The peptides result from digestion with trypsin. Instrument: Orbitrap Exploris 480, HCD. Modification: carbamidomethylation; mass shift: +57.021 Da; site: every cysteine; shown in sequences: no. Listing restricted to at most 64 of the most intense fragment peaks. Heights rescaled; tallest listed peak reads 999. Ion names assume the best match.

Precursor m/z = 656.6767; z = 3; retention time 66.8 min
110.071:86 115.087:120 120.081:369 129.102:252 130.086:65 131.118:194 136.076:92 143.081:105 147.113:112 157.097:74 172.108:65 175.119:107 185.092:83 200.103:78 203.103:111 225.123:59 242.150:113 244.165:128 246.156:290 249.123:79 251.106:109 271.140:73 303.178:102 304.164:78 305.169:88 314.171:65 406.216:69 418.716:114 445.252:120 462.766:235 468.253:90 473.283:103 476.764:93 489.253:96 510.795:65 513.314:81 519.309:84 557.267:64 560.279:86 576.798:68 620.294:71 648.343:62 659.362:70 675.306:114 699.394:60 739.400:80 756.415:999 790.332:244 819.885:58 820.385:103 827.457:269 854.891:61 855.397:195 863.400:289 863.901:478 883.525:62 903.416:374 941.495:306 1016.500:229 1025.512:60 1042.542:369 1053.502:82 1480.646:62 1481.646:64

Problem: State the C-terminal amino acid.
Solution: R, arginine.

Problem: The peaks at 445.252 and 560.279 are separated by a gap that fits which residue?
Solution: With a residue mass of 115.027, aspartate (D) matches the gap of 115.027.

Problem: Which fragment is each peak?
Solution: 903.416 y8 | 790.332 y7 | 1016.500 y9 | 445.252 y4 | 675.306 y6 | 418.716 b7-NH3++ | 175.119 y1 | 476.764 b8++ | 468.253 b8-NH3++ | 560.279 y5 | 513.314 b4

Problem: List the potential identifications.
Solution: RDLKPENVLLDDDGNVR - 0.99

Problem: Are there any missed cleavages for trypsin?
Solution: 1 missed: after R1.